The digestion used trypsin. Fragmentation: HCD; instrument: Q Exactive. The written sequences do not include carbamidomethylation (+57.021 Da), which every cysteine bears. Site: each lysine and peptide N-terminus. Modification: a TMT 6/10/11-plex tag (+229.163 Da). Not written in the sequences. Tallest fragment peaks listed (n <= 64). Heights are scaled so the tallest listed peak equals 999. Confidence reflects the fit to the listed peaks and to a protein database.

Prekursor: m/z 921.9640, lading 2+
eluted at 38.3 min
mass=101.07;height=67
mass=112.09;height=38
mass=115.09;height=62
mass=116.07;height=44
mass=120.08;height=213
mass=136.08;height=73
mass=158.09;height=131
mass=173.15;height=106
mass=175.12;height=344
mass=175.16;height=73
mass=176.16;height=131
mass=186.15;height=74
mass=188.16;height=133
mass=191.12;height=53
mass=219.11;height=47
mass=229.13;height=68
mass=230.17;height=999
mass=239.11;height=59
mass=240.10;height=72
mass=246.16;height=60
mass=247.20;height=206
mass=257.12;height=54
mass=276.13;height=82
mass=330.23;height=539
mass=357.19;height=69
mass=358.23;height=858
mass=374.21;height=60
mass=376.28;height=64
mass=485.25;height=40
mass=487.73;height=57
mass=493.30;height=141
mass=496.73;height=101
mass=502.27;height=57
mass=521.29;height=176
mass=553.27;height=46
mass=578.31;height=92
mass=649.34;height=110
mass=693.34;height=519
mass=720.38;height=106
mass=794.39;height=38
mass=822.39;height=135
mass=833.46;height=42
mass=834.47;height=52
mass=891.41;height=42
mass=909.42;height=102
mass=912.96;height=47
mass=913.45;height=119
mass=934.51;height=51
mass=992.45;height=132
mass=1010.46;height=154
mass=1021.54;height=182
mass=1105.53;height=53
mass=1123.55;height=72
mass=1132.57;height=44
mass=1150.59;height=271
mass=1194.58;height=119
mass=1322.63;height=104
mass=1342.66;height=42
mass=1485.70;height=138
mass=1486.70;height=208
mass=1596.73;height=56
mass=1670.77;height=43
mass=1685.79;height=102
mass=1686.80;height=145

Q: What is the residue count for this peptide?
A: A total of 14 residues.

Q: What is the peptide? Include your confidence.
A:
1. QYGDESTLAFQQAR	99%

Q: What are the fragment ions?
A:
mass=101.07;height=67 immonium Q
mass=112.09;height=38 immonium R-NH3
mass=115.09;height=62 unassigned
mass=116.07;height=44 unassigned
mass=120.08;height=213 immonium F
mass=136.08;height=73 immonium Y
mass=158.09;height=131 y1-NH3
mass=173.15;height=106 unassigned
mass=175.12;height=344 y1
mass=175.16;height=73 unassigned
mass=176.16;height=131 unassigned
mass=186.15;height=74 unassigned
mass=188.16;height=133 unassigned
mass=191.12;height=53 int. AF-CO
mass=219.11;height=47 int. AF
mass=229.13;height=68 y2-NH3
mass=230.17;height=999 whole tag
mass=239.11;height=59 unassigned
mass=240.10;height=72 unassigned
mass=246.16;height=60 y2
mass=247.20;height=206 unassigned
mass=257.12;height=54 int. QQ
mass=276.13;height=82 int. FQ
mass=330.23;height=539 a1
mass=357.19;height=69 y3-NH3
mass=358.23;height=858 b1
mass=374.21;height=60 y3
mass=376.28;height=64 unassigned
mass=485.25;height=40 y4-NH3
mass=487.73;height=57 unassigned
mass=493.30;height=141 a2
mass=496.73;height=101 unassigned
mass=502.27;height=57 y4
mass=521.29;height=176 b2
mass=553.27;height=46 unassigned
mass=578.31;height=92 b3
mass=649.34;height=110 y5
mass=693.34;height=519 b4
mass=720.38;height=106 y6
mass=794.39;height=38 a5
mass=822.39;height=135 b5
mass=833.46;height=42 y7
mass=834.47;height=52 unassigned
mass=891.41;height=42 b6-H2O
mass=909.42;height=102 b6
mass=912.96;height=47 prec-H2O++
mass=913.45;height=119 prec-NH3++
mass=934.51;height=51 y8
mass=992.45;height=132 b7-H2O
mass=1010.46;height=154 b7
mass=1021.54;height=182 y9
mass=1105.53;height=53 b8-H2O
mass=1123.55;height=72 b8
mass=1132.57;height=44 y10-H2O
mass=1150.59;height=271 y10
mass=1194.58;height=119 b9
mass=1322.63;height=104 y12
mass=1342.66;height=42 unassigned
mass=1485.70;height=138 y13
mass=1486.70;height=208 y13 13C
mass=1596.73;height=56 unassigned
mass=1670.77;height=43 unassigned
mass=1685.79;height=102 unassigned
mass=1686.80;height=145 unassigned